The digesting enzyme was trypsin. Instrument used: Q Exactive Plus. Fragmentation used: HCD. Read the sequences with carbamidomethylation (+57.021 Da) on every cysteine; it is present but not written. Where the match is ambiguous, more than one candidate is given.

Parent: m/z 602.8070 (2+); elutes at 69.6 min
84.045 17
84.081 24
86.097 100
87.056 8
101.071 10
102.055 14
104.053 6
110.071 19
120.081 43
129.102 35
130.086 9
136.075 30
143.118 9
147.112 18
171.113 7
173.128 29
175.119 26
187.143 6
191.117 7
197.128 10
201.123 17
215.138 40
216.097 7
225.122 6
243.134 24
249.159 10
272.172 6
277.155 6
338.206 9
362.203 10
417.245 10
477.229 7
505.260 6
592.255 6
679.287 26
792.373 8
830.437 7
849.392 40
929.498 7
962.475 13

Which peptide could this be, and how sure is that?
ELLGLSDDGGTK
Confidence: high, 99%

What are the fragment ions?
m/z 86.097: Imm-L/I
m/z 215.138: a2
m/z 849.392: y9
m/z 129.102: y1-H2O
m/z 173.128: int(LS-CO)
m/z 679.287: y7
m/z 84.081: Imm-K-NH3
m/z 243.134: b2
m/z 147.112: y1
m/z 84.045: Imm-E-H2O
m/z 201.123: int(LS)
m/z 102.055: a1
m/z 962.475: y10
m/z 362.203: y4
m/z 338.206: b3-H2O
m/z 130.086: y1-NH3
m/z 143.118: int(LG-CO)
m/z 792.373: y8
m/z 171.113: int(LG)
m/z 477.229: y5
m/z 216.097: int(GGT)
m/z 592.255: y6
m/z 225.122: b2-H2O

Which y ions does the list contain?
y1, y4, y5, y6, y7, y8, y9 and y10.

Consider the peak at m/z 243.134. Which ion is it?
m/z 243.134: b2, the first 2 residues (EL), charge 1+.

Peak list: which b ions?
b2.